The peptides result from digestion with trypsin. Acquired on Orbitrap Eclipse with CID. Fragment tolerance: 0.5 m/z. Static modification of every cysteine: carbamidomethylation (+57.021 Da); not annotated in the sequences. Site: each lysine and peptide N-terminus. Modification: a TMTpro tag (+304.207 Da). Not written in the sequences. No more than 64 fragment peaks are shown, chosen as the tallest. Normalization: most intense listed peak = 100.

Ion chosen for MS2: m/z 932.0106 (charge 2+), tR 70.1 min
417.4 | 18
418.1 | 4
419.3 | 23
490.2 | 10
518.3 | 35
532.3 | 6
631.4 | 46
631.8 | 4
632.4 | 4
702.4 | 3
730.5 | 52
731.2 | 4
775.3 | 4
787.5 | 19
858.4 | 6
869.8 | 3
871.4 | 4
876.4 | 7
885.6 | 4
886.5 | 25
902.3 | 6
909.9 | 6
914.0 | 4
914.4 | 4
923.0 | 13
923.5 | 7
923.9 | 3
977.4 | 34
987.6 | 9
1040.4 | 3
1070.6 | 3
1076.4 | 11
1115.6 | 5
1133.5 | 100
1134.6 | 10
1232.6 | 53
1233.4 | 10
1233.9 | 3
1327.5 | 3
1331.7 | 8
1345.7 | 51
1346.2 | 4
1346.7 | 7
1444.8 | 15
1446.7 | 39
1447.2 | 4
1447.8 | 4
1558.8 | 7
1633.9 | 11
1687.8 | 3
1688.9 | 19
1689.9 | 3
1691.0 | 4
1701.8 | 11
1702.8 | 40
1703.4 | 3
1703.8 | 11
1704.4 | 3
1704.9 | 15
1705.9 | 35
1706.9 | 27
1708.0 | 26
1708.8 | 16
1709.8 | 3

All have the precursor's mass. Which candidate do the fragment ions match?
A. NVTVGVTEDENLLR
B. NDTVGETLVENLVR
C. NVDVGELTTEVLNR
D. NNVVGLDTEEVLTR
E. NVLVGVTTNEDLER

E - NVLVGVTTNEDLER. b and y ion matches: 6 for A, 5 for B, 7 for C, 5 for D and 20 for E.

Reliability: confident, 99%
Marked peaks: 417.4 [y3]; 532.3 [y4]; 775.3 [y6]; 876.4 [y7]; 977.4 [y8]; 1076.4 [y9]; 1133.5 [y10]; 1232.6 [y11]; 1345.7 [y12]; 1444.8 [y13]; 419.3 [b1]; 518.3 [b2]; 631.4 [b3]; 730.5 [b4]; 787.5 [b5]; 886.5 [b6]; 987.6 [b7]; 1331.7 [b10]; 1446.7 [b11]; 1688.9 [b13]; 1115.6 [y10-H2O]; 1070.6 [b8-H2O]; 490.2 [a2]; 923.0 [p-H2O(2+)]; 1134.6 [y10 iso1]; 1233.4 [y11 iso1]; 1689.9 [b13 iso1]